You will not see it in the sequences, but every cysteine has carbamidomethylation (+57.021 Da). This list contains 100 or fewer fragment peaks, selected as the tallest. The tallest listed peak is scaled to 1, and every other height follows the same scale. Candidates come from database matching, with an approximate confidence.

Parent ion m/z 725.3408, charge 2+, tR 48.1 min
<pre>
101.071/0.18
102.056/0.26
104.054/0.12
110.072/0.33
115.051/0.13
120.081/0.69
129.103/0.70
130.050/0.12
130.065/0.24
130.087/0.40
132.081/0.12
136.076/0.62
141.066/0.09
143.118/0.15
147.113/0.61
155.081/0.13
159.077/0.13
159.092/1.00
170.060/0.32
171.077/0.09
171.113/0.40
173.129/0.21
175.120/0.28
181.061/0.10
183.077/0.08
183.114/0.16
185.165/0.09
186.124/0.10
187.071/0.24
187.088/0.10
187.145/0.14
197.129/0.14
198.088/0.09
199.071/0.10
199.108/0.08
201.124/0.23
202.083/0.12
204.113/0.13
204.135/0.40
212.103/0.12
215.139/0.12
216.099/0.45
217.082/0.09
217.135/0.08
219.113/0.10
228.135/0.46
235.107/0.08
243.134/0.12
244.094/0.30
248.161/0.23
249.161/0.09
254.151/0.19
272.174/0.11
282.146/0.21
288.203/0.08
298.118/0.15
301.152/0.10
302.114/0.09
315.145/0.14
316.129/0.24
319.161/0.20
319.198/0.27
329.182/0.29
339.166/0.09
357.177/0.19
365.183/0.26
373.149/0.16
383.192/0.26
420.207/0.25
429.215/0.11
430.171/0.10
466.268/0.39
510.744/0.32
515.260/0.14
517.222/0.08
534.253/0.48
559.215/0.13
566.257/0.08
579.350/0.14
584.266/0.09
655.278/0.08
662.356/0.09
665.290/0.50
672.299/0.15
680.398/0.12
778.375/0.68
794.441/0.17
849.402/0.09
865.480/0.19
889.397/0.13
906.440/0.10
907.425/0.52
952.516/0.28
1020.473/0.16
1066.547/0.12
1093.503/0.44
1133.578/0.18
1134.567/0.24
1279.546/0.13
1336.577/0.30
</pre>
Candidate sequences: {"IGGEWELMNTDGK": "almost certain"}
Modified residues: none; Theoretical neutral mass: 1448.6606 Da; Precursor error: +4.5 ppm; Share of listed intensity explained: 44%; Backbone bonds with an ion: 12 of 12; Residues the ladder does not order: none
Ions assigned: 102.056 imm. E, 104.054 imm. M, 129.103 y1-H2O, 130.087 y1-NH3, 143.118 a2, 147.113 y1, 159.092 imm. W, 171.113 b2, 186.124 y2-H2O, 204.135 y2, 228.135 b3, 244.094 internal GGE, 301.152 y3-H2O, 319.161 y3, 329.182 a4, 339.166 b4-H2O, 357.177 b4, 373.149 internal GEW, 420.207 y4, 429.215 internal WEL, 430.171 internal GGEW, 517.222 y5-NH3, 534.253 y5, 665.290 y6, 672.299 b6, 778.375 y7, 907.425 y8, 1093.503 y9, 1336.577 y12

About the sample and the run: Protease used: trypsin. The experiment used HCD for fragmentation.